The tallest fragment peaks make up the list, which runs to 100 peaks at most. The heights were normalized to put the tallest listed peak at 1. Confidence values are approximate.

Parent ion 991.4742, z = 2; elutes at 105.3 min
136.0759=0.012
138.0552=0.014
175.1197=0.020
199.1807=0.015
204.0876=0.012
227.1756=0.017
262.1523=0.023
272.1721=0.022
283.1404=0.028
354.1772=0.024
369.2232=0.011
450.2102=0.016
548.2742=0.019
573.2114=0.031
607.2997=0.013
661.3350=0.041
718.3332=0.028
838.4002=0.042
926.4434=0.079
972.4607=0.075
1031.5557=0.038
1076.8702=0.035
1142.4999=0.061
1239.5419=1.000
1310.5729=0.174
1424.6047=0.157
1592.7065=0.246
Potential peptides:
1. LIYPANAPSQYNSWDSR [0.99]
Calculated mass: 1980.9330 Da; Precursor error: +0.4 ppm; Matched intensity: 79%; Bond coverage: 8 of 16; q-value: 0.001; Protein match: Serine/threonine-protein phosphatase (BN1205_083810, B9QE64); Residues: 893-909; Residues whose order the peaks leave open: P4-A5, S9-D15
Peak identities: 136.08 Y immonium; 175.12 y1; 199.18 a2; 227.18 b2; 262.15 y2; 283.14 int. PAN; 354.18 int. PANA; 1142.50 y9; 1239.54 y10; 1310.57 y11; 1424.60 y12; 1592.71 y14

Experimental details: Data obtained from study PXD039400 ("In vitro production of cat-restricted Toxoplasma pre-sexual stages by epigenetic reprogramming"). Species in the dataset: Homo sapiens and Toxoplasma gondii RH. Conditions of this sample: strain: RH AP2XII-1 mAID / AP2XI-2 mAID; material: infected human foreskin fibroblast cells; genotype: AP2XII-1 and AP2XI-2 conditional double knockdown (auxin-inducible degron); treatment: indole-3-acetic acid (AP2 depletion); time: 48 h; medium: DMEM with 10% fetal bovine serum. The sample was digested using trypsin. Run on Q Exactive HF.